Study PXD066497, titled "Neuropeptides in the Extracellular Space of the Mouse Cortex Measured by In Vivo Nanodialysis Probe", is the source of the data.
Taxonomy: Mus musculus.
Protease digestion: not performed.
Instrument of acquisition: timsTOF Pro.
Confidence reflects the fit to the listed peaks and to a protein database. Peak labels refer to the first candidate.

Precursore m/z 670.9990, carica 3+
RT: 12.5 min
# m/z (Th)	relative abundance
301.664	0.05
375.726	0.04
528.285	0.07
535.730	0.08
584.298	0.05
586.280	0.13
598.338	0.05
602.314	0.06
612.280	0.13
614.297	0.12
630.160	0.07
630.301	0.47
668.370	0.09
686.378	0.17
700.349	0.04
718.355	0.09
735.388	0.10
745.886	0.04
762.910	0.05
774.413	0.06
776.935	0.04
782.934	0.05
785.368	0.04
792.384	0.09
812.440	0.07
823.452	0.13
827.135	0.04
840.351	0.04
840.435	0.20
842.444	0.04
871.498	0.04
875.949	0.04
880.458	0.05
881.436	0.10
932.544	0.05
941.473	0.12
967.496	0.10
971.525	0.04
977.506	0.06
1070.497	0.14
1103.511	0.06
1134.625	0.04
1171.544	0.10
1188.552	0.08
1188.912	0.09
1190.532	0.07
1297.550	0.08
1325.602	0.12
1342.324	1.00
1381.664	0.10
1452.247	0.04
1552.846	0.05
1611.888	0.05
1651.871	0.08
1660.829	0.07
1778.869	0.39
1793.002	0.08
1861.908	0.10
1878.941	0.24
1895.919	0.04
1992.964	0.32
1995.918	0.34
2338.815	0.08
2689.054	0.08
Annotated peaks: y6+ = 686.378 | y8+ = 880.458 | y9+ = 967.496 | y10+ = 1070.497 | y11+ = 1171.544 | y11++ = 586.280 | y13+ = 1381.664 | b5+ = 630.301 | b7+ = 840.435 | b8+ = 941.473 | b11+ = 1188.552 | b12+ = 1325.602 | b16+ = 1778.869 | y6-H2O+ = 668.370 | b5-H2O+ = 612.280 | b16-NH3++ = 881.436 | a7+ = 812.440
Rank 1: (+42.01)-AMRQTPLTCSGHTRPVVD
Chance of being right: 90%
Alternative assignments: none in contention
Calculated mass: 2009.9775 Da
Precursor error: -1.2 ppm
Matched intensity: 36%
Backbone bonds with an ion: 8 of 17
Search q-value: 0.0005
Protein: Serine-threonine kinase receptor-associated protein (Strap, Q9Z1Z2)
Species: Mus musculus
Neutral mass: 2009.975 Da